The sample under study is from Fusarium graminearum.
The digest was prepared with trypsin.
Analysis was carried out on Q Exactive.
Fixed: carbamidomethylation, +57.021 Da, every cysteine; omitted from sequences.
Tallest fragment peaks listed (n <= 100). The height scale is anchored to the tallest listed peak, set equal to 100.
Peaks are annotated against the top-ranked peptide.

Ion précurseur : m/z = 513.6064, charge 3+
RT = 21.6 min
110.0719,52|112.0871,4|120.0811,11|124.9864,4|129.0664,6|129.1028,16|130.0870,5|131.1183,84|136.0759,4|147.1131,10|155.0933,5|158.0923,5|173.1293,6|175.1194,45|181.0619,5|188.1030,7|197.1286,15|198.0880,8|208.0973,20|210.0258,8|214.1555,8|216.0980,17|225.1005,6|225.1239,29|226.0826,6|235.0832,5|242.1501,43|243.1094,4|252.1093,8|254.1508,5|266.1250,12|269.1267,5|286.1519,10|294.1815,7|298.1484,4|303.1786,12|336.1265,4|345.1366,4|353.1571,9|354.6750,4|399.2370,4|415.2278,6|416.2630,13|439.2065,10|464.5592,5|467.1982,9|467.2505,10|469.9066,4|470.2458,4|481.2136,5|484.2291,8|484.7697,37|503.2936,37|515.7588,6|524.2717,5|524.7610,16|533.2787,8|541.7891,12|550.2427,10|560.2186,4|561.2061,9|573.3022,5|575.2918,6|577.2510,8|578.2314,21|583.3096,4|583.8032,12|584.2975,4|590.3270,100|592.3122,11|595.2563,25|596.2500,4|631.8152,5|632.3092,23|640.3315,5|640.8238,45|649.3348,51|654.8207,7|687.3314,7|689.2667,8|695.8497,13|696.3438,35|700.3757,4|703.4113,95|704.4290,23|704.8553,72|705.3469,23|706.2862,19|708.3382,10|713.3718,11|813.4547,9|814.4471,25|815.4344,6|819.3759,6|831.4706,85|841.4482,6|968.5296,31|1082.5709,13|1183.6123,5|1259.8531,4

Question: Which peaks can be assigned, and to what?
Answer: 175.1194 is y1 +R, 303.1786 is y2 +Q, 416.2630 is y3 +L, 503.2936 is y4 +S, 590.3270 is y5 +S, 703.4113 is y6 +L, 831.4706 is y7 +Q, 968.5296 is y8 +H, 484.7697 is y8(2+), 1082.5709 is y9 +N, 541.7891 is y9(2+), 1183.6123 is y10 +T, 592.3122 is y10(2+), 649.3348 is y11(2+) +N, 242.1501 is b2 +LQ, 708.3382 is b6, 354.6750 is b6(2+), 158.0923 is y1-NH3, 286.1519 is y2-NH3, 399.2370 is y3-NH3, 573.3022 is y5-NH3, 813.4547 is y7-H2O, 814.4471 is y7-NH3, 533.2787 is y9-NH3(2+), 583.3096 is y10-H2O(2+), 583.8032 is y10-NH3(2+), 640.3315 is y11-H2O(2+), 640.8238 is y11-NH3(2+), 704.8553 is y12-NH3(2+), 225.1239 is b2-NH3, 819.3759 is b7-NH3, 214.1555 is a2, 188.1030 is int. NT-CO, 198.0880 is int. NT-H2O, 216.0980 is int. NT, 243.1094 is int. QN, 252.1093 is int. NH, 266.1250 is int. HQ, 353.1571 is int. TNH, 467.1982 is int. NTNH, 481.2136 is int. TNHQ, 110.0719 is imm(H), 112.0871 is imm(R-NH3)

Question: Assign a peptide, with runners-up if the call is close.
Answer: LQNTNHQLSSLQR
ID confidence: near certain, 99%

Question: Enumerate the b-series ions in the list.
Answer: b2 and b6.

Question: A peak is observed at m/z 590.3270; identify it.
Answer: The signal at m/z 590.3270 corresponds to y5, namely the last 5 residues (SSLQR), charge 1+.

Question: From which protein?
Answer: L-type lectin-like domain-containing protein (FUG_LOCUS477617, A0A2H3H0E8, Gibberella zeae), residues 308 to 320.